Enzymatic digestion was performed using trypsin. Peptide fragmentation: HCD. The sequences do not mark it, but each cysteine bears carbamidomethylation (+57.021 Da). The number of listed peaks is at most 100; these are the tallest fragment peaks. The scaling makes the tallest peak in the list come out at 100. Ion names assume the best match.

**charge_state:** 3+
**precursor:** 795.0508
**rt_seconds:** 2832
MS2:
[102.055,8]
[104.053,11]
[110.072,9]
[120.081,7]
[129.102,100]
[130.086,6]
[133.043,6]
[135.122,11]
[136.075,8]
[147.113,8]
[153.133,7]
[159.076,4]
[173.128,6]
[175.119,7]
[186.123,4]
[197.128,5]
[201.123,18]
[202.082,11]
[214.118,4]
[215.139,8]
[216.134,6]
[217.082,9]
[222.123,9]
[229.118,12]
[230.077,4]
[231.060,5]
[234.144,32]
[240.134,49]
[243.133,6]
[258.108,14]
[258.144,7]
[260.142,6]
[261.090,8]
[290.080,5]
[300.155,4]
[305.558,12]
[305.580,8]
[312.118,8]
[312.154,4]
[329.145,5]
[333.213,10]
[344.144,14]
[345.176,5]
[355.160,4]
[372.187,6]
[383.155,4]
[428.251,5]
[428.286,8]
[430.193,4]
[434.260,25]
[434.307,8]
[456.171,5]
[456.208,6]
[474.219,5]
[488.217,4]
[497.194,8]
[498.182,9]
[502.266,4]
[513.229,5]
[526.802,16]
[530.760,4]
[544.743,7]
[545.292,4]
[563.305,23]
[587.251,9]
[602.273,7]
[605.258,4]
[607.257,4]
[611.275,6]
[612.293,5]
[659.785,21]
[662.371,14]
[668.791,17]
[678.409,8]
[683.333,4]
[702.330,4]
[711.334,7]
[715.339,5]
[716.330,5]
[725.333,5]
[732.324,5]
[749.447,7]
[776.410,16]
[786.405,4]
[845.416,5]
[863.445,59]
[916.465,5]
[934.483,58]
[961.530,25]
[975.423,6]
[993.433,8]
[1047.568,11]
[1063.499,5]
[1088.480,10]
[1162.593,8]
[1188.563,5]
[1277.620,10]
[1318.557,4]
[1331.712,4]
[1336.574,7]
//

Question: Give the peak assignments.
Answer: 102.055: a1, 104.053: imm M, 129.102: y1-18, 130.086: y1-17, 147.113: y1, 159.076: int AS, 173.128: int TV-28, 186.123: int NV-28, 201.123: int TV, 202.082: int SN, 214.118: int NV, 215.139: int EI-28, 216.134: y2-18, 217.082: int SE, 229.118: int ID, 231.060: int DD, 234.144: y2, 240.134: b2-18, 243.133: int EI, 258.144: b2, 260.142: int MK, 261.090: int EM, 300.155: int DLA, 333.213: y3, 344.144: int IDD, 345.176: b3, 372.187: int ASNV, 430.193: int SNVE, 434.260: y4, 456.208: b4-18, 474.219: b4, 488.217: b8-18(2+), 502.266: int KMEI, 545.292: y5-18, 563.305: y5, 587.251: b5-18, 602.273: b10-18(2+), 605.258: b5, 611.275: b10(2+), 659.785: b11-18(2+), 662.371: y6, 668.791: b11(2+), 715.339: b6-18, 716.330: b6-17, 725.333: b12(2+), 776.410: y7, 863.445: y8, 916.465: y9-18, 934.483: y9, 975.423: b8-18, 993.433: b8, 1047.568: y10, 1063.499: y19(2+), 1162.593: y11, 1277.620: y12, 1318.557: b11-18, 1336.574: b11

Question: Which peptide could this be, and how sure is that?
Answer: {"EKSEMKMEIDDLASNVETVSK": "99%"}